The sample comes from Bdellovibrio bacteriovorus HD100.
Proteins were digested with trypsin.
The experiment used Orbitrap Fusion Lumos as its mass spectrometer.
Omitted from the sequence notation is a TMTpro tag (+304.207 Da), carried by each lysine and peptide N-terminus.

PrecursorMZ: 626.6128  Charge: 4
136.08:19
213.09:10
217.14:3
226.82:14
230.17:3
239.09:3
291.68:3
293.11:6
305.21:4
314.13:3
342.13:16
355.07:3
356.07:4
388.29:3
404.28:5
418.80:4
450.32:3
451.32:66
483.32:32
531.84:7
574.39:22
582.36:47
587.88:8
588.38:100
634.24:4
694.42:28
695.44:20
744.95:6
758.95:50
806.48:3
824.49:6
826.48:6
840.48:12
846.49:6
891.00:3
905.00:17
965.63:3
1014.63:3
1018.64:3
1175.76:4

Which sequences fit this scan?
VKEPLPDEYELMK (prob. 0.99)

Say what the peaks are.
- 588.38: b_5++
- 451.32: y_1
- 758.95: b_8++
- 582.36: y_2
- 483.32: b_3++
- 694.42: b_7++
- 695.44: y_3
- 136.08: imm(Y)
- 905.00: b_10++
- 342.13: internal PDE
- 840.48: b_9++
- 213.09: internal PD
- 531.84: b_4++
- 824.49: y_4
- 293.11: internal EY
- 404.28: b_1
- 305.21: tag ion
- 1175.76: b_5
- 634.24: internal PDEYE
- 418.80: b_2++
- 291.68: y_2++
- 965.63: b_3
- 806.48: y_4-H2O

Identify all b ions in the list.
b1, b2, b3, b4, b5, b7, b8, b9 and b10.

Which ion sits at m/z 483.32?
m/z 483.32 is identified as b_3++, representing the first 3 residues (VKE), charge 2+.